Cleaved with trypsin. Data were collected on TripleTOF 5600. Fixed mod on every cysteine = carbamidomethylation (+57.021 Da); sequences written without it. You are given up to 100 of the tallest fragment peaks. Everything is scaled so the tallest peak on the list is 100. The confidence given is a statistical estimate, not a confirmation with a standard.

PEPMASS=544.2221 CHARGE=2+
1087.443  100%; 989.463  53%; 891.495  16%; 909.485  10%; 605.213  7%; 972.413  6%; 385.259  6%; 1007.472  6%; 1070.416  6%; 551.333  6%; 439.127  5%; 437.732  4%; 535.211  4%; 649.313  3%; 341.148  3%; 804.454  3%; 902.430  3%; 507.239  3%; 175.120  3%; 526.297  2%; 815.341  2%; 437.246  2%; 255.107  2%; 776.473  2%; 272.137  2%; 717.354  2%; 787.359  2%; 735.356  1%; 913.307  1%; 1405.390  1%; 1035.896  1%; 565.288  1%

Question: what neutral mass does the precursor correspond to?
The neutral mass is 1086.430 Da, from (m/z − 1.00728) × 2.

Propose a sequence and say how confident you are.
DRS[+79.9663]PS[+79.9663]PLR - 0.99

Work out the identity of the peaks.
175.12 → y1
385.26 → y3
649.31 → y5
972.41 → y7
272.14 → b2
551.33 → y5-H3PO4
255.11 → b2-NH3
605.21 → b5-H3PO4
815.34 → b7-H3PO4
535.21 → prec-H2O^2
1087.44 → prec

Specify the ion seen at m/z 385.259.
Identity of m/z 385.259: y3 - the last 3 residues (PLR), charge 1+.

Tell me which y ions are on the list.
y1, y3, y5 and y7.

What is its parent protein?
Calcium-regulated heat stable protein 1 (Carhsp1, Q9WU49, Rattus norvegicus), residues 28 to 35.

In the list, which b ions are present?
b2.